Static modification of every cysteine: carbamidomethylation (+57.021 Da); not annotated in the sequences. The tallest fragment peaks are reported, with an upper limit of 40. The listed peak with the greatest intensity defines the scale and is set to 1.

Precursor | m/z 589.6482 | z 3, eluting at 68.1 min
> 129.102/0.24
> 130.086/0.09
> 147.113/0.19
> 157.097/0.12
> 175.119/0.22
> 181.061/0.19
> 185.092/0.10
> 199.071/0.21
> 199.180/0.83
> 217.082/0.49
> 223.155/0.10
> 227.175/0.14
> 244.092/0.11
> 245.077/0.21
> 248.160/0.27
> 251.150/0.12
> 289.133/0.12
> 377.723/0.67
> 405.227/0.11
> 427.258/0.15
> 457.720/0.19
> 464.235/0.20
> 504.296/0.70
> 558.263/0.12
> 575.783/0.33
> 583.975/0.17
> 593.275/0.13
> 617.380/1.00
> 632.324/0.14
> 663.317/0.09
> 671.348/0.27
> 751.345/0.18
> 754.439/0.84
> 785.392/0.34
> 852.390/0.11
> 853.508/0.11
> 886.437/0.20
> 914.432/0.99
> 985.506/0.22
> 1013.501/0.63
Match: NERSALNEVHLVVMR (almost certain, 99%)
PTMs: none
Monoisotopic mass: 1765.9257 Da
Explained intensity: 67%
Bond coverage: 10 of 14
Order not shown by the fragments: N1-E2, R3-A5, V13-M14
Peak annotations: 175.119 y1 | 223.155 internal HL-CO | 244.092 b2 | 251.150 internal HL | 289.133 y2-NH3 | 377.723 y6(2+) | 405.227 y3 | 427.258 y7(2+) | 457.720 b8(2+) | 504.296 y4 | 558.263 b5 | 575.783 b10(2+) | 583.975 parent-NH3(3+) | 617.380 y5 | 632.324 b11(2+) | 671.348 b6 | 754.439 y6 | 785.392 b7 | 853.508 y7 | 886.437 a8 | 914.432 b8 | 985.506 a9 | 1013.501 b9

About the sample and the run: Proteins were cut into peptides with trypsin. Note that the data were acquired on Orbitrap Exploris 480 with HCD fragmentation.